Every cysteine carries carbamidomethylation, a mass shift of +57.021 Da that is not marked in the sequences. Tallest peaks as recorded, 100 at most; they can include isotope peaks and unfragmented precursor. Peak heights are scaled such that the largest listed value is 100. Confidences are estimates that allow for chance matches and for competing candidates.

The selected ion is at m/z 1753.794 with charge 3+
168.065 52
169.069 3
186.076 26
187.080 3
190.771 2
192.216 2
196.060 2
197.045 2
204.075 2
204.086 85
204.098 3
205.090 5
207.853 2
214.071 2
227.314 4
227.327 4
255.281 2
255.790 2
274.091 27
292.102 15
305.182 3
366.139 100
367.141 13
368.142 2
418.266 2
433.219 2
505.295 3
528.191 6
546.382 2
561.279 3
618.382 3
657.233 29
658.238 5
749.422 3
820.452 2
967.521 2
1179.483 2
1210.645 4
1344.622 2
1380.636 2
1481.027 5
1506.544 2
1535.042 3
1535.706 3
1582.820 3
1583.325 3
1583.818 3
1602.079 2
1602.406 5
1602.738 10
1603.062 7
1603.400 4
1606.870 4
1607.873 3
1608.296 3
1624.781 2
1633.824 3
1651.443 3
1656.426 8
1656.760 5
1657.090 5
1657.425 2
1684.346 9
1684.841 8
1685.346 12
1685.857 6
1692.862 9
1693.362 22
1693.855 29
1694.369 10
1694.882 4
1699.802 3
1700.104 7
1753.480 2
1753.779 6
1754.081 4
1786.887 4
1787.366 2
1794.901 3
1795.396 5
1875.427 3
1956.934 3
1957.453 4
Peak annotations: 305.182: y3 +GTK, 418.266: y4 +L, 505.295: y5 +S, 618.382: y6 +L, 749.422: y7 +M, 820.452: y8 +A, 967.521: y9 +F, 1210.645: y12 +ATA, 1606.870: y16, 433.219: b4-NH3, 561.279: b5-NH3, 168.065: HexNAc-2H2O, 186.076: HexNAc-H2O, 204.086: HexNAc, 274.091: NeuAc-H2O, 292.102: NeuAc, 366.139: HexHexNAc, 528.191: Hex2HexNAc, 657.233: HexHexNAcNeuAc, 1692.862: Y1++, 1875.427: Y3++, 169.069: HexNAc-2H2O isotope, 187.080: HexNAc-H2O isotope, 205.090: HexNAc isotope, 367.141: HexHexNAc isotope, 368.142: HexHexNAc 2nd isotope, 658.238: HexHexNAcNeuAc isotope, 1607.873: y16 isotope, 1693.362: Y1++ isotope, 1693.855: Y1++ 2nd isotope, 1694.369: Y1++ 3rd isotope
ID: QLAHQSN[+2075.7299]STNIFFSPVSIATAFAMLSLGTK as its M+2 isotope
Est. probability: 0.90
Modifications: an N-glycan of composition HexNAc4Hex6NeuAc1 on N7
Chemical formula: C222H354N42O101S
Explained intensity: 70%
Bonds covered: 9 of 29
Observed mass: 5258.360 Da (M+2 peak)
Residues the ladder does not order: Q1-S14, P15-I18, A19-A21, G28-K30

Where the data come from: Recorded for this sample: material: plasma. Peptides were generated by digestion with trypsin. MS2 fragmentation method: HCD.